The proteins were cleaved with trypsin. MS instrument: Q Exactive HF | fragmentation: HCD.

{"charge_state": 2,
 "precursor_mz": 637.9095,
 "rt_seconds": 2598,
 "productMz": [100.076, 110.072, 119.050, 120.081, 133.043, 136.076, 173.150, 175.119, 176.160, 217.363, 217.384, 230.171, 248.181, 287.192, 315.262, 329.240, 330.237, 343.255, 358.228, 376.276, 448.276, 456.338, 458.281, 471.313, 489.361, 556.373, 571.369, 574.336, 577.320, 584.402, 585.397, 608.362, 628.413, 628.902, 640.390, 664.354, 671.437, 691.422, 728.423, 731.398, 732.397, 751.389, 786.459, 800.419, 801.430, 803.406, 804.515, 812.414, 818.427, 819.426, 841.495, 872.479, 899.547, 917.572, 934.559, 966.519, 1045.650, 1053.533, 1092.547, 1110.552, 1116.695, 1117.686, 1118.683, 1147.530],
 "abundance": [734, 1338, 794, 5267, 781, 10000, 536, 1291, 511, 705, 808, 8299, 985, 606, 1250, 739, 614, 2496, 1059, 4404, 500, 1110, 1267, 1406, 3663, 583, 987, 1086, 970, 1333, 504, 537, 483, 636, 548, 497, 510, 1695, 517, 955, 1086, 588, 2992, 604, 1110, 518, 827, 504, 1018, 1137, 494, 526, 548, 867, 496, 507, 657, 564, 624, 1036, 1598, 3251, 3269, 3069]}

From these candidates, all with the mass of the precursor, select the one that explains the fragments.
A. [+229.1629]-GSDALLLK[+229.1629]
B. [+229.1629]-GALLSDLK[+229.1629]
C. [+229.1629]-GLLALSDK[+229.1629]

Result: B, [+229.1629]-GALLSDLK[+229.1629]. Matches among the b and y ions: 5 for A, 12 for B and 5 for C.

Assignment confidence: almost certain, 99%
Peaks accounted for: {"whole tag": 230.171, "b1": 287.192, "a2": 330.237, "b2": 358.228, "y1": 376.276, "b3": 471.313, "y2": 489.361, "b4": 584.402, "p-H2O^2+": 628.902, "b5": 671.437, "y4": 691.422, "b6": 786.459, "y5": 804.515, "b7": 899.547, "y6": 917.572}